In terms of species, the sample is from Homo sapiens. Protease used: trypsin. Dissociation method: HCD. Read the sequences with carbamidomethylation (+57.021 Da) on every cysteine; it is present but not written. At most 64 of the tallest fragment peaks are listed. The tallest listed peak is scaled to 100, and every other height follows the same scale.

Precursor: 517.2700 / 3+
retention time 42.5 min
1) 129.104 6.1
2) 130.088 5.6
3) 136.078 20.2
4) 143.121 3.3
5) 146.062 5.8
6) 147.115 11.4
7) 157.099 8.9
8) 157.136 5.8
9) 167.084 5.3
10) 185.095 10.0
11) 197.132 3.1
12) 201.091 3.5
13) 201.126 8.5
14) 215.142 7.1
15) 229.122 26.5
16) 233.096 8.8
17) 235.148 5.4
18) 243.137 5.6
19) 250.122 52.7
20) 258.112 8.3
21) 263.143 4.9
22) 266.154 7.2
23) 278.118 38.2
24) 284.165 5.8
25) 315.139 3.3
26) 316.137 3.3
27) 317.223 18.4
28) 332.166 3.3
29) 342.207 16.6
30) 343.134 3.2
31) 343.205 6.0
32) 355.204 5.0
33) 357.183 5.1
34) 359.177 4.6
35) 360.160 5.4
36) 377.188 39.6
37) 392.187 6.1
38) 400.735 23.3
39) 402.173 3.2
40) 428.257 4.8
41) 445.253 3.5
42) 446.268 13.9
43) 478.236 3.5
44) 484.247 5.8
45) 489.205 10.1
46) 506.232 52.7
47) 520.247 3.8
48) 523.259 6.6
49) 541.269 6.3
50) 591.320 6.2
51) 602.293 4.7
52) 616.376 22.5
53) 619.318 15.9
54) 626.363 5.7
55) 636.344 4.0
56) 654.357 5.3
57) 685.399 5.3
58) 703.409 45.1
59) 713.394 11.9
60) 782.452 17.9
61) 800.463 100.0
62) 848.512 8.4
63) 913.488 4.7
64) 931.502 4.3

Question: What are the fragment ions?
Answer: 800.463 = y8; 506.232 = b4; 250.122 = a2; 703.409 = y7; 377.188 = b3; 278.118 = b2; 229.122 = int VE; 400.735 = y8 2+; 616.376 = y6; 136.078 = immonium Y; 317.223 = y3; 782.452 = y8-H2O; 342.207 = int VEI; 619.318 = b5; 446.268 = y4; 147.115 = y1; 489.205 = b4-NH3; 185.095 = int PS; 157.099 = int PS-CO; 201.126 = int VE-CO; 258.112 = int AEG; 266.154 = int PSV-H2O; 215.142 = int EI-CO; 541.269 = int PSVAEG; 591.320 = a5; 392.187 = int YVE; 129.104 = y1-H2O; 343.205 = y7-H2O 2+; 284.165 = int PSV; 484.247 = int PSVAE; 243.137 = int EI; 130.088 = y1-NH3; 360.160 = b3-NH3; 235.148 = int YV-CO; 167.084 = int PS-H2O; 685.399 = y7-H2O; 357.183 = int VAEG; 355.204 = int PSVA; 263.143 = int YV; 428.257 = y4-H2O; 913.488 = y9-H2O; 602.293 = b5-NH3; 359.177 = b3-H2O; 931.502 = y9; 201.091 = int AE; 478.236 = a4; 316.137 = int MPS

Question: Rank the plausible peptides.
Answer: NYVEIMPSVAEGIK 0.90

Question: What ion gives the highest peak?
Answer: m/z 800.463: y8, the last 8 residues (PSVAEGIK), charge 1+.

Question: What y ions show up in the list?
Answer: y1, y3, y4, y6, y7, y8 and y9.

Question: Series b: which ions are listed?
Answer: b2, b3, b4 and b5.